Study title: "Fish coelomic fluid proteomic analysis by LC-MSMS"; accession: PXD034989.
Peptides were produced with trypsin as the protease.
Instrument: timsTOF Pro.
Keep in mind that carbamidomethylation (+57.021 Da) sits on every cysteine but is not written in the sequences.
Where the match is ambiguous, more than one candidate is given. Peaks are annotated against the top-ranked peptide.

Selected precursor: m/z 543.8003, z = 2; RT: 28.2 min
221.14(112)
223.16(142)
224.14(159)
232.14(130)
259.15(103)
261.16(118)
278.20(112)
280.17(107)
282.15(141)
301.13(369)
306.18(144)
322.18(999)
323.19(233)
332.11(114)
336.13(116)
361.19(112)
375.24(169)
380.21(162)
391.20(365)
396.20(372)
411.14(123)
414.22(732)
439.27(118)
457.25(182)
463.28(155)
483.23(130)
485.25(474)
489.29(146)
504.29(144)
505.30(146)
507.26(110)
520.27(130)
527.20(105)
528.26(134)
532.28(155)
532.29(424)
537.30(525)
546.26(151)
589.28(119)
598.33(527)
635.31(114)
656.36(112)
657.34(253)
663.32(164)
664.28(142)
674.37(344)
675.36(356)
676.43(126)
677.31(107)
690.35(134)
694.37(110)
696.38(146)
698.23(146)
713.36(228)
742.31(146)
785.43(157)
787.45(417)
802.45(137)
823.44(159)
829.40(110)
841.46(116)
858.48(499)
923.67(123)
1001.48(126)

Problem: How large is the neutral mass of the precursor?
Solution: Taking the proton mass 1.00728 off the m/z and then multiplying by 2 gives 1085.586 Da.

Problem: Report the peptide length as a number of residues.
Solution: Residue count: 9.

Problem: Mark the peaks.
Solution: 261.16 (y_2), 537.30 (y_4), 674.37 (y_5), 787.45 (y_6), 858.48 (y_7), 713.36 (b_6), 520.27 (y_4-NH3), 657.34 (y_5-NH3), 841.46 (y_7-NH3), 282.15 (b_3-H2O), 532.29 (b_5-H2O), 322.18 (internal ALH), 414.22 (internal LHY), 485.25 (internal ALHY)

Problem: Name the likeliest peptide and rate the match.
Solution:
* EVALHYLNK | confident